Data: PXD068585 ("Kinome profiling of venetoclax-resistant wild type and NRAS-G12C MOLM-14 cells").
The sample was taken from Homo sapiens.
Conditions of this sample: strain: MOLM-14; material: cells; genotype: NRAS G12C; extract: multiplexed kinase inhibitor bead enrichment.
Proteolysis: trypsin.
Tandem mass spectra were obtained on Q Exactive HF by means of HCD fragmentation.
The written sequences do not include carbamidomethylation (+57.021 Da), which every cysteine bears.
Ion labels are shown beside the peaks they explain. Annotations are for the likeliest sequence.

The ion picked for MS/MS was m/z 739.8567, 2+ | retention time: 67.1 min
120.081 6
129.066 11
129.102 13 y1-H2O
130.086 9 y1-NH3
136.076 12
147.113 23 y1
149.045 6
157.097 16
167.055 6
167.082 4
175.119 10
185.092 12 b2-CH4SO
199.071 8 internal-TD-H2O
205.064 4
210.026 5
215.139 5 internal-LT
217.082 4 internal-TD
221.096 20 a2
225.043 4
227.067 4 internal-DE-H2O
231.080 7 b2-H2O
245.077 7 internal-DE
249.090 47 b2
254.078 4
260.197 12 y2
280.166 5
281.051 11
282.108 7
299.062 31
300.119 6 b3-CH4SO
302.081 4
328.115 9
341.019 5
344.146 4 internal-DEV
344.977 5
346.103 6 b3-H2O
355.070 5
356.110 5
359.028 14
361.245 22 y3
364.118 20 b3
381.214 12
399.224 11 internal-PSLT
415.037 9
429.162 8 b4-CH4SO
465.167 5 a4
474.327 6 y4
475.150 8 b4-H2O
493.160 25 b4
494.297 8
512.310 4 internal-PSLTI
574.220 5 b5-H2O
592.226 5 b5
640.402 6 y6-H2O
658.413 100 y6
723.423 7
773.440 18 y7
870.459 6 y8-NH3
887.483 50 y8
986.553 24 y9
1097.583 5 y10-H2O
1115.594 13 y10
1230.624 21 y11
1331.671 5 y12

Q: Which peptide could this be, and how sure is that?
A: M(+15.99)TDEVNDPSLTIK (99%)

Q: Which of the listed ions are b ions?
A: b2, b3, b4 and b5.

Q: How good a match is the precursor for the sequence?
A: +1.2 ppm, based on a calculated m/z of 739.8558.

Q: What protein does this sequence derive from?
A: Cytochrome c oxidase subunit 2 (MT-CO2, P00403), residues 86 to 98.